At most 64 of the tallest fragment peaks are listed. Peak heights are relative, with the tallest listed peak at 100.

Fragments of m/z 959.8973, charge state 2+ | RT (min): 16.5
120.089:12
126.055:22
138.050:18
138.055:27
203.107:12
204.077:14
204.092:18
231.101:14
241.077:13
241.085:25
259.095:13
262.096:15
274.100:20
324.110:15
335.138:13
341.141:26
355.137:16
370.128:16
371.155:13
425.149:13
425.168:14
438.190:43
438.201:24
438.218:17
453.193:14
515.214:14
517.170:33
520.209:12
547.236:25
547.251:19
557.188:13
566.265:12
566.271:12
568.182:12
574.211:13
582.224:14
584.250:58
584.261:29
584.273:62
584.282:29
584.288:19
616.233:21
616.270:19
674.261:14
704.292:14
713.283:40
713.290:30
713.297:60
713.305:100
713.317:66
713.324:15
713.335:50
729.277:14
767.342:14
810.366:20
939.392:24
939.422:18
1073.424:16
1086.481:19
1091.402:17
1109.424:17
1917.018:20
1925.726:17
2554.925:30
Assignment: EEEETETNFPEPPQDQ
Estimated confidence: 90%
Alternatives: none close
Modified residues: none | Chemical formula: C80H115N19O36 | Share of listed intensity explained: 25% | Bonds covered: 5 of 15 | Protein: B-lymphocyte antigen CD20 (MS4A1, P11836) | Residues: 271-286 | Protein's organism: Homo sapiens | Order taken from the database: T5-F9, P12-Q16
Assigned peaks:
- 231.10: a(2)
- 241.09: b(2)-H2O
- 259.10: b(2)
- 370.13: b(3)-H2O
- 438.20: internal PPQD
- 517.17: b(4)
- 566.27: y(5)-H2O
- 584.27: y(5)
- 713.31: y(6)
- 810.37: y(7)
- 939.42: y(8)-H2O
- 1091.40: b(9)-H2O
- 1109.42: b(9)

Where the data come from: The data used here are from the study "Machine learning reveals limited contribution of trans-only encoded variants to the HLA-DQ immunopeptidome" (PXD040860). Species: Homo sapiens. Recorded for this sample: run type: fraction series; strain: IHW09052; material: HLA-homozygous B lymphoblastoid cells; medium: RPMI with 15% fetal bovine serum and sodium pyruvate; extract: HLA-DQ-bound peptides (SPVL3 antibody affinity eluate); fraction: RP-HPLC fraction 19. Digestion protocol: none (no protease). Instrument for these spectra: TripleTOF 5600.